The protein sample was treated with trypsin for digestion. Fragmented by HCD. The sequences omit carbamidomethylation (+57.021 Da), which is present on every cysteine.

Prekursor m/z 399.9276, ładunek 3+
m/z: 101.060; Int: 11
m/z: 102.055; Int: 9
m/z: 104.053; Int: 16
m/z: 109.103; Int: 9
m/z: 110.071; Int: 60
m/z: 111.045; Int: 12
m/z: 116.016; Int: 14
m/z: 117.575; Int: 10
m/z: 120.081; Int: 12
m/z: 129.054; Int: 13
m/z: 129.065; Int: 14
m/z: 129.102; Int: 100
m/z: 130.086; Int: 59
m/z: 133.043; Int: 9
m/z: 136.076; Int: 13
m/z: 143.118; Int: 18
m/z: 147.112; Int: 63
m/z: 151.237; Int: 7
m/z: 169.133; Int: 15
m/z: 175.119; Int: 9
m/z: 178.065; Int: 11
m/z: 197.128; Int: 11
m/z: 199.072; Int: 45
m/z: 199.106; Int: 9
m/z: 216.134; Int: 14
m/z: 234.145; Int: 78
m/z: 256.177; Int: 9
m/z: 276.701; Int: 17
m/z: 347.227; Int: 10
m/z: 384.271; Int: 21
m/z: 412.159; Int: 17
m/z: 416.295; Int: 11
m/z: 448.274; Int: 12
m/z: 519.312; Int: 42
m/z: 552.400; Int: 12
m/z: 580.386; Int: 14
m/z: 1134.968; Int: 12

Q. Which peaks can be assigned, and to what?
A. y1+ +K 147.112 | y2+ +S 234.145 | y2++ 117.575 | y3+ +I 347.227 | y4+ +T 448.274 | y5+ +A 519.312 | b2+ +VR 256.177 | b3+ +K 384.271 | b5+ +PV 580.386 | y1-H2O+ 129.102 | y1-NH3+ 130.086 | y2-H2O+ 216.134 | b2-NH3++ 120.081 | a5+ 552.400 | int. PV-CO 169.133 | int. PV 197.128

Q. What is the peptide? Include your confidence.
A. VRKPVVATISK 0.99

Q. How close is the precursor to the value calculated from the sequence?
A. Calculated m/z 399.9274 implies an error of +0.4 ppm.

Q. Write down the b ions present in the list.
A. b2, b3 and b5.